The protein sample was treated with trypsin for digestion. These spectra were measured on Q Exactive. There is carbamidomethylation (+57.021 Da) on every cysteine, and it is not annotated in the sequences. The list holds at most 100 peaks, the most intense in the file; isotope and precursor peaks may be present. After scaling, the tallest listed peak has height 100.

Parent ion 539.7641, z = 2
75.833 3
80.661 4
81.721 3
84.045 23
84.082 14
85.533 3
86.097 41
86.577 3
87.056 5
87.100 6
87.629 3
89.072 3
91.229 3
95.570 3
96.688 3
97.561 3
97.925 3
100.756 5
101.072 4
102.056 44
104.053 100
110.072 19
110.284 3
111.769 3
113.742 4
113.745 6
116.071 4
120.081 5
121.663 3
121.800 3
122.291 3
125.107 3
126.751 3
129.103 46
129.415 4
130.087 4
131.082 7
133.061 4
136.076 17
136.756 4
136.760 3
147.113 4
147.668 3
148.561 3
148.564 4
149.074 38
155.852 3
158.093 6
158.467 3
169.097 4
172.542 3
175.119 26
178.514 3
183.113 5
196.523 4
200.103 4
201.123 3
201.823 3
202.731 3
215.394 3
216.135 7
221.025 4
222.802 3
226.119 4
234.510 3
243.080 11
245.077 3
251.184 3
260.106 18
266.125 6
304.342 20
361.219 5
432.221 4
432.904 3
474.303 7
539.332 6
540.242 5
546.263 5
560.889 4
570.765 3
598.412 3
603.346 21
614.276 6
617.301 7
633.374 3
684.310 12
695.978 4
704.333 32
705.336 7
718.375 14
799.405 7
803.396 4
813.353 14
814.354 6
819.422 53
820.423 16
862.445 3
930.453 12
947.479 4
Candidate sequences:
1. MQTDEIVSR - confident
Calculated mass: 1077.5125 Da; Backbone bonds with an ion: 7 of 8; Order taken from the database: V7-S8
Explained peaks: 84.05 imm. E-H2O, 86.10 imm. L/I, 87.10 imm. L/I iso1, 101.07 imm. Q, 102.06 imm. E, 104.05 imm. M, 158.09 y1-NH3, 175.12 y1, 243.08 b2-NH3, 260.11 b2, 361.22 y3, 474.30 y4, 603.35 y5, 718.38 y6, 819.42 y7, 820.42 y7 iso1, 930.45 y8-NH3, 947.48 y8